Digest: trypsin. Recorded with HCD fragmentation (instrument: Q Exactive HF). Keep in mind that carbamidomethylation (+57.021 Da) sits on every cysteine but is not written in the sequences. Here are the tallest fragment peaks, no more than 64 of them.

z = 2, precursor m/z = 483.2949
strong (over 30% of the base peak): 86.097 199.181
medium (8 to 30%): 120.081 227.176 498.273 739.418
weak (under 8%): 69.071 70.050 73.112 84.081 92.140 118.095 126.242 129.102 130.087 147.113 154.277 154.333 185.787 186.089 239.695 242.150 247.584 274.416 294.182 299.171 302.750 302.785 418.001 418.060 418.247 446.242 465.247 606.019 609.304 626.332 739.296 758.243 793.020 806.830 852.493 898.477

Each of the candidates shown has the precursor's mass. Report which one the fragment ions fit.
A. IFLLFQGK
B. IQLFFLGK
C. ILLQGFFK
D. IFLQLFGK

C; ILLQGFFK.

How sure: 99%
Annotated peaks:
- imm K-17, 84.081
- imm L/I, 86.097
- imm F, 120.081
- y1-18, 129.102
- y1-17, 130.087
- y1, 147.113
- QG internal, 186.089
- a2, 199.181
- b2, 227.176
- LQ internal, 242.150
- y2, 294.182
- LQG internal, 299.171
- LQGF internal, 446.242
- y4, 498.273
- y5-17, 609.304
- y5, 626.332
- y6, 739.418
- y7, 852.493